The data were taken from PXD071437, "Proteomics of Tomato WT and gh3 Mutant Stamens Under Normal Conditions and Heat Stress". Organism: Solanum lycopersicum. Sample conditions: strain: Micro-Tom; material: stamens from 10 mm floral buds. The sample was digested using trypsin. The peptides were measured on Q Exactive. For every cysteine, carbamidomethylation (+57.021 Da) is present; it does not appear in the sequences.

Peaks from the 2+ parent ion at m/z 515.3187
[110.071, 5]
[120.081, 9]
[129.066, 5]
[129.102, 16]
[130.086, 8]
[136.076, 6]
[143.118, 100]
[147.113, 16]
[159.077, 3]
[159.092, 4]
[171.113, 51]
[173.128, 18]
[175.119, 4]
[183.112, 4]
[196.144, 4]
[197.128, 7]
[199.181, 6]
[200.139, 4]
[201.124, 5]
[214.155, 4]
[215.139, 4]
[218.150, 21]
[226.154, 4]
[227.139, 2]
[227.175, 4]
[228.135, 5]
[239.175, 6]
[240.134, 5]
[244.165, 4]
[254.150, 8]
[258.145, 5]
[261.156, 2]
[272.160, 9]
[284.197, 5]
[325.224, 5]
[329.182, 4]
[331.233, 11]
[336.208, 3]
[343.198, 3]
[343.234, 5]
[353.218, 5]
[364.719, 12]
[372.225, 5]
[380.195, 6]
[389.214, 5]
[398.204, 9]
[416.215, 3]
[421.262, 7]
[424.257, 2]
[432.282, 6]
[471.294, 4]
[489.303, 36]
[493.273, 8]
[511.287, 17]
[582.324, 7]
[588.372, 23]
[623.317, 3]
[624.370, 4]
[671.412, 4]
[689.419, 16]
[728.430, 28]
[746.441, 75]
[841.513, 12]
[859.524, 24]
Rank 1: GLLGTVGTIAK
Reliability: 99%
Close rivals: n/a
PTMs: none
Molecular formula: C46H84N12O14
Calculated monoisotopic mass: 1028.6230 Da
Backbone bonds with an ion: 9 of 10
Taxon: Solanum lycopersicum
Precursor neutral mass: 1028.623 Da
Order taken from the database: G1-L2
Fragment matches: 147.113 [y1] | 218.150 [y2] | 331.233 [y3] | 432.282 [y4] | 489.303 [y5] | 588.372 [y6] | 689.419 [y7] | 746.441 [y8] | 859.524 [y9] | 171.113 [b2] | 284.197 [b3] | 129.102 [y1-18] | 130.086 [y1-17] | 200.139 [y2-18] | 201.124 [y2-17] | 471.294 [y5-18] | 671.412 [y7-18] | 336.208 [y7-18^2+] | 728.430 [y8-18] | 364.719 [y8-18^2+] | 841.513 [y9-18] | 421.262 [y9-18^2+] | 424.257 [b5-18] | 143.118 [a2] | 159.077 [internal-GT] | 197.128 [internal-TI-18] | 199.181 [internal-LL-28] | 215.139 [internal-TI] | 227.175 [internal-LL] | 240.134 [internal-GTV-18] | 254.150 [internal-LGT-18] | 258.145 [internal-GTV] | 272.160 [internal-LGT] | 343.198 [internal-GTIA]